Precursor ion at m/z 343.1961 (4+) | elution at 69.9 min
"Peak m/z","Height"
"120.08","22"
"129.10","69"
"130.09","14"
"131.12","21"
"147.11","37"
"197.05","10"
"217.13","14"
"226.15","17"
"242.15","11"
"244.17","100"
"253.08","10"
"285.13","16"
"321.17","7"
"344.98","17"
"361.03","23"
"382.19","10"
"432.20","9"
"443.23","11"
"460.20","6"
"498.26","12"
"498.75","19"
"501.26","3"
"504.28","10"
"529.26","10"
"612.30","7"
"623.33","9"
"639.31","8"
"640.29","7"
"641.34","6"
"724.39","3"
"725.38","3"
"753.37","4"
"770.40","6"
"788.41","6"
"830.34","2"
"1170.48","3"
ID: IQPFHFIKDPK, probability 99%
Mods: none
Molecular formula: C67H100N16O15
Monoisotopic mass: 1368.7554 Da
Precursor mass error: -0.1 ppm
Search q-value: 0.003
Protein: F-box only protein 22 (FBXO22, Q8NEZ5)
Observed mass: 1368.755 Da
Order not fixed by the main ion series: I1-Q2, P3-H5, I7-D9
Ion assignments:
  120.08 imm(F)
  129.10 y1-H2O
  130.09 y1-NH3
  147.11 y1
  226.15 y2-H2O
  242.15 b2
  244.17 y2
  382.19 PFH internal
  432.20 FHF internal
  504.28 FIKD internal
  529.26 PFHF internal
  623.33 b5
  753.37 b6-NH3
  770.40 b6

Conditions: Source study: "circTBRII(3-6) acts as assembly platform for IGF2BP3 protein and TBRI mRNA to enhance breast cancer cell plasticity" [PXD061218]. The sample derives from Homo sapiens. Conditions of this sample: strain: MDA-MB-231; material: cell lysate; extract: RNA pull-down with biotinylated antisense probe, on-bead tryptic digest. Cleavage enzyme: trypsin. Acquisition: HCD on Orbitrap Exploris 480.